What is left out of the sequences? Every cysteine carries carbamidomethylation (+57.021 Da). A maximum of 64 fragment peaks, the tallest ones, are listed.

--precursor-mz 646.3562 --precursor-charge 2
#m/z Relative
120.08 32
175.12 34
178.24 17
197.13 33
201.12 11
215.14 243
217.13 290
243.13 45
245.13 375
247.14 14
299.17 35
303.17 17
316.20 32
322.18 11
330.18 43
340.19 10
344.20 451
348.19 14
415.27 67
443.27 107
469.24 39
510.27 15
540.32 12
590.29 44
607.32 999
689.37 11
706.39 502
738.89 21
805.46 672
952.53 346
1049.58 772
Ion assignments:
120.08  imm(F)
175.12  y(1)
197.13  internal VP
215.14  a(2)
217.13  internal PF-28
243.13  b(2)
245.13  internal PF
247.14  internal FV
322.18  b(3)-18
340.19  b(3)
344.20  internal PFV
443.27  internal PFVV
469.24  b(4)-18
510.27  y(4)
540.32  internal PFVVP
590.29  y(5)-17
607.32  y(5)
689.37  y(6)-17
706.39  y(6)
805.46  y(7)
952.53  y(8)
1049.58  y(9)
Best hit: EIPFVVPFSTR (0.99)
Modifications: none | Formula: C62H94N14O16 | Precursor mass error: +0.5 ppm | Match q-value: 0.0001 | Neutral mass: 1290.698 Da | Residues the ladder does not order: E1-I2, F8-T10

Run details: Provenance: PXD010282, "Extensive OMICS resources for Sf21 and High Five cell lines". The study's record names Spodoptera frugiperda and Trichoplusia ni. Sample conditions: strain: High Five; material: cells; extract: tryptic peptides, high pH reversed-phase prefractionated; method: MaxQuant Andromeda peak list, HCD FTMS. Proteolytic enzyme: trypsin. Where isotope peaks gave a fragment's charge, it was converted to its singly charged m/z.